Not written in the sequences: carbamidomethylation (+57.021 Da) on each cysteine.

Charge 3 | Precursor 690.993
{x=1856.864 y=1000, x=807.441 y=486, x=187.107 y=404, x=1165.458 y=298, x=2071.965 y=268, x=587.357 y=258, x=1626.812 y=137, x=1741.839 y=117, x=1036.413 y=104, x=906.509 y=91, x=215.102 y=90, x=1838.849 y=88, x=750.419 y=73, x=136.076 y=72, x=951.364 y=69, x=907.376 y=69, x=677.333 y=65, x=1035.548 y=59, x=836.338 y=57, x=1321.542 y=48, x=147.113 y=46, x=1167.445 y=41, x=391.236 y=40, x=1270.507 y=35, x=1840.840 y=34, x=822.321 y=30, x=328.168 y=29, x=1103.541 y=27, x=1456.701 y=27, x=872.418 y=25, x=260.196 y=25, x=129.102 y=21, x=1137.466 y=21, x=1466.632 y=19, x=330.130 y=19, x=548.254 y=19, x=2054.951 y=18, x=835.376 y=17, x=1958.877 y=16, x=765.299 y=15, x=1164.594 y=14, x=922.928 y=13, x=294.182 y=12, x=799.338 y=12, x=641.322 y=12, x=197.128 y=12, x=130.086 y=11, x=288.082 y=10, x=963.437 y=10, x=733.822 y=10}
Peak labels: none made
Top candidate: none found
Measured neutral mass: 2069.957 Da

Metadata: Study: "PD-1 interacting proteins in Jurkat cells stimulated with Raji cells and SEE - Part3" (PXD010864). The material is from Homo sapiens. Affinity purification-mass spectrometry of Twin-Strep-tagged PD-1 expressed in Jurkat T cells to define the PD-1 interactome after contact with Raji B cells, with or without PD-L1 and the superantigen SEE. Cells were lysed before or 2 and 5 min after contact, with untagged PD-1 Jurkat cells as specificity controls, in three biological replicates. The runs here are peak lists from data-dependent runs used for spectral library building. The sample: strain: Jurkat T cells with Raji B cells; material: cell lysate; extract: Strep-Tactin affinity purification of PD-1 complexes. Proteolytic enzyme: trypsin. The data come from Orbitrap Fusion Lumos. The peak lists were processed by MaxQuant, which moves fragments of known charge to their 1+ m/z.